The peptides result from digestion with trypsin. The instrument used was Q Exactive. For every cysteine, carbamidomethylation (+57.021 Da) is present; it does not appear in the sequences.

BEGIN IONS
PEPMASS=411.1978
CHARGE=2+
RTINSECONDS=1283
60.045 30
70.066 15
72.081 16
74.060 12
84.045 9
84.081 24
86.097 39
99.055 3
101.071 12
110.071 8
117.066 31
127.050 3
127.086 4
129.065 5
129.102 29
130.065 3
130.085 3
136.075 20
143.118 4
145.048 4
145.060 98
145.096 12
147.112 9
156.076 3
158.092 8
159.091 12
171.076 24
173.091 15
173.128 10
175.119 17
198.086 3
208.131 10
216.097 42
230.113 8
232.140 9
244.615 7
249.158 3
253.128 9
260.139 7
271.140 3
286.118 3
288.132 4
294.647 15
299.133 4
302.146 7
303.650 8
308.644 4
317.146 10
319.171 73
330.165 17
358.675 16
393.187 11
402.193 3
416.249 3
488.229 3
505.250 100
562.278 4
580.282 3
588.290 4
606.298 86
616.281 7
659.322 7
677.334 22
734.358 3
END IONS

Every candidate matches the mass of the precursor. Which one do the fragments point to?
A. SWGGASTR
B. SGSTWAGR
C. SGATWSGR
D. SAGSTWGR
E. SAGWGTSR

C.

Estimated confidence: 99%
Labelled peaks:
60.045,a1
74.060,immonium T
101.071,int. GA-CO
117.066,a2
127.050,b2-H2O
129.065,int. GA
145.060,b2
145.096,int. AT-CO
158.092,y1-NH3
159.091,immonium W
173.091,int. AT
175.119,y1
198.086,b3-H2O
216.097,b3
230.113,int. GAT
232.140,y2
244.615,y4-NH3++
253.128,y4++
260.139,int. TW-CO
288.132,int. TW
294.647,y5-H2O++
299.133,b4-H2O
302.146,y3-NH3
303.650,y5++
317.146,b4
319.171,y3
330.165,y6-H2O++
358.675,y7-H2O++
402.193,p-H2O++
488.229,y4-NH3
505.250,y4
588.290,y5-H2O
606.298,y5
659.322,y6-H2O
677.334,y6
734.358,y7